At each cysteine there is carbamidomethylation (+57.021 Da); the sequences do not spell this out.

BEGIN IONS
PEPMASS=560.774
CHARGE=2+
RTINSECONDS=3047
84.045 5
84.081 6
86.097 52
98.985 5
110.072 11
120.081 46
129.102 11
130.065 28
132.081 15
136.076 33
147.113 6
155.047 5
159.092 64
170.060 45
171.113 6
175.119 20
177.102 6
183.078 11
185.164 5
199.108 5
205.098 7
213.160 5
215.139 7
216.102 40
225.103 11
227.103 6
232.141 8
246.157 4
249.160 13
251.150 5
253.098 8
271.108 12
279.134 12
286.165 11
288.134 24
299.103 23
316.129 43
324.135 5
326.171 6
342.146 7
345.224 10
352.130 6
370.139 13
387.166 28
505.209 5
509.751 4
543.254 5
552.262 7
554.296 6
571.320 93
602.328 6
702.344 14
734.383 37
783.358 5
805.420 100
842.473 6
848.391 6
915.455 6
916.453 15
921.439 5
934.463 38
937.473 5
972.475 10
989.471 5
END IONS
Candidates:
- WEAYPEVAR - 99%
Theoretical neutral mass: 1119.5349 Da
Cleavages seen: 7 of 8
Residues the ladder does not order: P5-E6
Peak labels:
- E-H2O immonium, 84.045
- Y immonium, 136.076
- W immonium, 159.092
- VA internal, 171.113
- y1, 175.119
- PE-CO internal, 199.108
- PE internal, 227.103
- y2, 246.157
- y5^2+, 286.165
- a2, 288.134
- b2, 316.129
- PEV internal, 326.171
- y3, 345.224
- b3, 387.166
- precursor-NH3^2+, 552.262
- y5-NH3, 554.296
- y5, 571.320
- y6, 734.383
- y7, 805.420
- y8-H2O, 916.453
- y8, 934.463

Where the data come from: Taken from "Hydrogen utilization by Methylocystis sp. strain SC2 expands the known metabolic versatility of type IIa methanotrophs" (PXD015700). The sample analysed here came from Methylocystis hydrogenophila. Recorded for this sample: strain: SC2; material: cells. The proteins were cleaved with trypsin. Tandem mass spectra were obtained on Q Exactive.